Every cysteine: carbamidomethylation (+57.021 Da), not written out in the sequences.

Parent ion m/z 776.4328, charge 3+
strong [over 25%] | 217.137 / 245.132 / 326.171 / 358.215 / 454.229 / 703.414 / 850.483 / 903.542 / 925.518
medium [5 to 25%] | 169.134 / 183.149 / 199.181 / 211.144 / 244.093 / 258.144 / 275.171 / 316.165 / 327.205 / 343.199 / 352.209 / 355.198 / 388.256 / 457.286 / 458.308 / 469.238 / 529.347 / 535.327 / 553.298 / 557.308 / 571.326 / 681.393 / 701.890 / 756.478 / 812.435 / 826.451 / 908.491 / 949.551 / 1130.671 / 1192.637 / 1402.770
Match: MILVNPSGIPLDQVFPAFLQK
Match confidence: 99%
Modified residues: none; Chemical formula: C110H175N25O28S; Calculated monoisotopic mass: 2326.2759 Da; Precursor error: +0.3 ppm; Cleavages seen: 13 of 20; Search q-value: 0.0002; From protein: Importin N-terminal domain-containing protein (PSYICH_LOCUS9995, A0A9P0GE21); Organism: Psylliodes chrysocephalus
Fragment annotation: 703.41: y(6); 850.48: y(7); 454.23: internal-PLDQ; 326.17: internal-PLD; 925.52: b(9); 245.13: b(2); 358.22: b(3); 217.14: a(2); 949.55: y(8); 183.15: internal-IP-CO; 812.44: b(8); 327.21: internal-LVN; 701.89: y(12)²⁺; 1402.77: y(12); 352.21: y(6)²⁺; 211.14: internal-IP; 571.33: b(5); 553.30: internal-PLDQV; 316.17: internal-FPA; 1192.64: y(10); 244.09: internal-DQ; 535.33: y(4); 388.26: y(3); 355.20: internal-PSGI; 457.29: b(4); 908.49: b(9)-NH3; 557.31: internal-PAFLQ; 275.17: y(2); 258.14: y(2)-NH3

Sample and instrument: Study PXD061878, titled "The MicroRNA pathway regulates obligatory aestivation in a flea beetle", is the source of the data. Sample species: Psylliodes chrysocephalus. Conditions of this sample: material: whole body, adult females (pool of 4). The protease used was trypsin. MS2 spectra: HCD, acquired on Q Exactive.